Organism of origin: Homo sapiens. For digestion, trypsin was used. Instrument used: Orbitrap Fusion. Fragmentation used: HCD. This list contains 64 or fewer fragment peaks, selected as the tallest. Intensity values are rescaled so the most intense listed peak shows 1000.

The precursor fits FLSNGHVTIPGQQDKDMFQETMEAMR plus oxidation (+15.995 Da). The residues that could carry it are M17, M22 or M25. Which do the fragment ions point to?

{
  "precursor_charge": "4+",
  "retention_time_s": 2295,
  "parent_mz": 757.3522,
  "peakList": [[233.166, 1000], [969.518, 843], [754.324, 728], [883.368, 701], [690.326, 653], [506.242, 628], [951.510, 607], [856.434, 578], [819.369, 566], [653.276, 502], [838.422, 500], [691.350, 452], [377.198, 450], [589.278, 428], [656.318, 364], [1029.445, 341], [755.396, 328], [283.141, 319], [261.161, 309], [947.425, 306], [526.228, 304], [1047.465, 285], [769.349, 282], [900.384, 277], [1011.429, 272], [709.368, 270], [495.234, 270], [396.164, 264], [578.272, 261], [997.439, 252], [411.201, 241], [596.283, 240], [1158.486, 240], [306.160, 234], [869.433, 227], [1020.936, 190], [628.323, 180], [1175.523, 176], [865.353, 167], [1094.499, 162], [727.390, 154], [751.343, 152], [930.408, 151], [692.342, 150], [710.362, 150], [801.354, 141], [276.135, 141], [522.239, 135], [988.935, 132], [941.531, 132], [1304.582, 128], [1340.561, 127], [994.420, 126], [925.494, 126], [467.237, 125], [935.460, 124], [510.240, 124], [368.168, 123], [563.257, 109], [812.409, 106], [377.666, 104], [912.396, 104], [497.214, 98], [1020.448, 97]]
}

When tested against y2 at 306.160, y3 at 377.198 and y4 at 506.242, the placement at M22 holds and the placement at M25 does not. For y5 at 653.276, y6 at 754.324 and y7 at 883.368, M22 gives a match and placement on M17 gives none. The answer is M22, corresponding to FLSNGHVTIPGQQDKDMFQETM[Oxidation]EAMR.

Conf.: secure, 98%
Interpreted peaks:
y2 +MR	306.160
y3 +A	377.198
y4 +E	506.242
y5 +M[Oxidation]	653.276
y6 +T	754.324
y6++	377.666
y7 +E	883.368
y8 +Q	1011.429
y9 +F	1158.486
y17++	1029.445
b2 +FL	261.161
b6	656.318
b8 +VT	856.434
b9 +I	969.518
b16++	869.433
y5-CH4SO	589.278
y6-CH4SO	690.326
y7-CH4SO	819.369
y7-H2O	865.353
y8-CH4SO	947.425
y8-H2O++	497.214
y9-CH4SO	1094.499
y11-CH4SO	1340.561
y17-CH4SO++	997.439
y17-NH3++	1020.936
b8-H2O	838.422
b9-H2O	951.510
a2	233.166
a6	628.323
int. FQ	276.135
int. PGQ	283.141
int. SNGH	396.164
int. PGQQ	411.201
int. KDMF	522.239
int. PGQQD	526.228